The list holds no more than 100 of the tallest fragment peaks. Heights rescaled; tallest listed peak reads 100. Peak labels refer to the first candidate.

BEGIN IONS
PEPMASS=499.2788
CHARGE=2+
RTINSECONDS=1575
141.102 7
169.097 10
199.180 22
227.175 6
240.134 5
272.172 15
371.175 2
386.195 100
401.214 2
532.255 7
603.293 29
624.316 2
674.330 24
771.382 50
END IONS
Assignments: 272.172 -> y2 +PR; 401.214 -> y3 +E; 532.255 -> y4 +M; 603.293 -> y5 +A; 674.330 -> y6 +A; 771.382 -> y7 +P; 386.195 -> y7^2+; 227.175 -> b2 +LI; 199.180 -> a2; 141.102 -> internal PA-CO; 169.097 -> internal PA; 240.134 -> internal PAA; 371.175 -> internal PAAM
Interpretation: LIPAAMEPR, very strong, 99%
Mods: none | Chemical formula: C44H76N12O12S | Mass error: +0.4 ppm | Intensity explained: 99% | Protein: Carbon monoxide dehydrogenase large chain (cutL1, A0A0D8FW69) | Location: 199-207 | Neutral mass: 996.543 Da

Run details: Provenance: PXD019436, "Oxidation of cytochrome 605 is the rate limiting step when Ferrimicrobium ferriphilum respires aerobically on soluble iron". Origin (species): Ferrimicrobium acidiphilum DSM 19497. Experimental condition: strain: DSM 19497; material: cells. Enzymatic digestion was performed using trypsin. Spectra were recorded on Orbitrap Fusion using HCD fragmentation.